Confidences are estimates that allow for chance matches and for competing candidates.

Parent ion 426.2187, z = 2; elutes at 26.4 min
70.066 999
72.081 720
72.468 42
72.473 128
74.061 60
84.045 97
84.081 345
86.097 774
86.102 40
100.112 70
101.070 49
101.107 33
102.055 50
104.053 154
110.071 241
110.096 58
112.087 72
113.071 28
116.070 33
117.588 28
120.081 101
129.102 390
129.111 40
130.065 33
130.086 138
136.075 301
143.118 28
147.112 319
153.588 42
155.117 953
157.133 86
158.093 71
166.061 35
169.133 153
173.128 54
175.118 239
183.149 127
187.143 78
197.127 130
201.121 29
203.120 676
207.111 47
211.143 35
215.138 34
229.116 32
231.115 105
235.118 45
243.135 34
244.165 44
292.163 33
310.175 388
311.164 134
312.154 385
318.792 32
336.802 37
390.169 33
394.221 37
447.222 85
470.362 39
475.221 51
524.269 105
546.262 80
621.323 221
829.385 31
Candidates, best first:
1) VMPVDYK [85%]
Modified residues: none
Chemical formula: C39H62N8O11S
Matched intensity: 57%
Bonds covered: 4 of 6
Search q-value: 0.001
Protein: Glutamate synthase [NADPH] large chain (gltB, A0A0K2GHL8)
Residues: 1486-1492
Order not fixed by the main ion series: V1-M2, V4-D5
Assignments: 70.066 -> immonium P, 72.081 -> immonium V, 203.120 -> a2, 129.102 -> y1-H2O, 310.175 -> y2, 312.154 -> internal-PVD, 84.081 -> immonium K-NH3, 147.112 -> y1, 136.075 -> immonium Y, 621.323 -> y5, 104.053 -> immonium M, 169.133 -> internal-PV-CO, 130.086 -> y1-NH3, 311.164 -> y5++, 197.127 -> internal-PV, 231.115 -> b2, 524.269 -> y4, 101.107 -> immonium K, 292.163 -> y2-H2O

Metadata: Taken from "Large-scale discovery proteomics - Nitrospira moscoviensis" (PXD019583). Taxon: Nitrospira moscoviensis. Experimental condition: run type: fraction series; strain: M-1; genome: NZ_CP011801.1; material: cells; medium: NOB mineral salts medium with nitrite; setting: membrane bioreactor, steady state; extract: soluble protein fraction, high pH reversed-phase fractionated; fraction: high pH fraction 3. Proteolysis: trypsin. Spectra were acquired on Q Exactive.